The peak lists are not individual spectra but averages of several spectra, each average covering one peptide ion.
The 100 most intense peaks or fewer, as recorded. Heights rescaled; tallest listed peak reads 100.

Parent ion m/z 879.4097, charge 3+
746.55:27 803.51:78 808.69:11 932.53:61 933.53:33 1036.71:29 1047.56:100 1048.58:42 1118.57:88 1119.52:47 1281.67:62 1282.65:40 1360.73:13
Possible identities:
1. PIDTRPINEATM[+15.9949]YADEGDEVVER, probable, 90%
Theoretical neutral mass: 2635.2072 Da; Matched intensity: 96%; Bond coverage: 7 of 22
Annotation: y6 (746.55) | y7 (803.51) | y8 (932.53) | y8 13C (933.53) | b9 (1036.71) | y9 (1047.56) | y9 13C (1048.58) | y10 (1118.57) | y10 13C (1119.52) | y11 (1281.67) | y11 13C (1282.65)

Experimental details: The specimen is from Zea mays. The fragmentation method was HCD. Expect fragment mass errors of up to 0.5 m/z.